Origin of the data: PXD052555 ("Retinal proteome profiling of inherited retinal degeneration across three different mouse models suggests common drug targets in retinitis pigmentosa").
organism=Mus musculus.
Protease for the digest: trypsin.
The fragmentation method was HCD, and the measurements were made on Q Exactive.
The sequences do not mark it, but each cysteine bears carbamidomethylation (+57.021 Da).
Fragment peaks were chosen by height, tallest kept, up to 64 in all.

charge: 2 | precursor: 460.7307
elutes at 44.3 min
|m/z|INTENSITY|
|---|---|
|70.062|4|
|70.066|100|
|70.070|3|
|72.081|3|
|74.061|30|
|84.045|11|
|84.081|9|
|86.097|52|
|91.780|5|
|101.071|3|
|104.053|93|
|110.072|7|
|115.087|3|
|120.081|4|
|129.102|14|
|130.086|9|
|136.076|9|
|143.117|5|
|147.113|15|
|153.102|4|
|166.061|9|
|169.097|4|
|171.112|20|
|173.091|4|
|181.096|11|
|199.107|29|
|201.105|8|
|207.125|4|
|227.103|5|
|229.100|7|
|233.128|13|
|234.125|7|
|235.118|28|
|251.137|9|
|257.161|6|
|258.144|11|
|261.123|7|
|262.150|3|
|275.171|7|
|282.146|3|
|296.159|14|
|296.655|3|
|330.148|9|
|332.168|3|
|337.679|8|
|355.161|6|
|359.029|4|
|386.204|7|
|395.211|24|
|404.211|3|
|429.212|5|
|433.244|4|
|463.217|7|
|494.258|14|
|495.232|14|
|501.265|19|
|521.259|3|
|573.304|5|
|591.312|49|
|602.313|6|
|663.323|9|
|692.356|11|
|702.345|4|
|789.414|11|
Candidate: MPTPPSYK, very strong
Theoretical neutral mass: 919.4473 Da
Error: -0.5 ppm
Share of listed intensity explained: 62%
Bonds covered: 5 of 7
Source protein: Transketolase (Tkt, P40142)
Order not shown by the fragments: P5-Y7
Ions assigned: imm. P (70.066), imm. T (74.061), imm. K-17 (84.081), imm. M (104.053), y1-18 (129.102), y1-17 (130.086), imm. Y (136.076), y1 (147.113), internal-PT-28 (171.112), internal-PT-18 (181.096), internal-PT (199.107), a2 (201.105), b2 (229.100), internal-PPS (282.146), y5^2 (296.159), b3 (330.148), y6-18^2 (337.679), y7-18^2 (386.204), y7^2 (395.211), y4 (494.258), y5-18 (573.304), y5 (591.312), y6 (692.356), y7 (789.414)
Probably co-isolated: PHPYPALTPEQK, 3+, precursor 459.91. Ions: b2 (235.118), y2 (275.171), b3 (332.168), y3 (404.211), b4 (495.232), y4 (501.265), y5 (602.313), b6 (663.323)